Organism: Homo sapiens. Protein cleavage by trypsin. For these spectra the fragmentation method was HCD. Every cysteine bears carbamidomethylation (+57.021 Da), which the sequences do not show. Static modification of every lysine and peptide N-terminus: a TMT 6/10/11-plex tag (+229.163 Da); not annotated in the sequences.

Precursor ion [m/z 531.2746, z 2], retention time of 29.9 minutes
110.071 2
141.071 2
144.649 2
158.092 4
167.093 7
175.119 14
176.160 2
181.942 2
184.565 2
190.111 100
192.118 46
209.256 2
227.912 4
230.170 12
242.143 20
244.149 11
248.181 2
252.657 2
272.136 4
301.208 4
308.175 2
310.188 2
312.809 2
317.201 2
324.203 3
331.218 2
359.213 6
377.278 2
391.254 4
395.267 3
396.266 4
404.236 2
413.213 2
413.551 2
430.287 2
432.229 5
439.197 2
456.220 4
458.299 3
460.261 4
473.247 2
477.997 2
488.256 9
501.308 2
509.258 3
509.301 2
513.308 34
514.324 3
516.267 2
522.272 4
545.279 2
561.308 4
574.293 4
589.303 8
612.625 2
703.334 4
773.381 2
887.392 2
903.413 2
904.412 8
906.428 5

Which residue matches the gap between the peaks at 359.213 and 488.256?
Difference 129.043, in line with glutamate (E) (residue mass 129.043).

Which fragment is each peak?
y1-17 158.092
y1 175.119
intact tag 230.170
y2-17 272.136
a1 331.218
b1 359.213
y4-17 456.220
a2 460.261
y4 473.247
b2 488.256
precursor-18^2+ 522.272
a3 561.308
y5 574.293
b3 589.303
y6 703.334
b5 773.381

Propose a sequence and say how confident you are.
#1 EETPSNR, high

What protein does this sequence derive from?
Golgi-specific brefeldin A-resistance guanine nucleotide exchange factor 1 (GBF1, Q92538), residues 1066 to 1072.

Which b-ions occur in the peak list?
b1, b2, b3 and b5.

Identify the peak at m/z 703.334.
What appears at m/z 703.334 is y6, namely the last 6 residues (ETPSNR), charge 1+.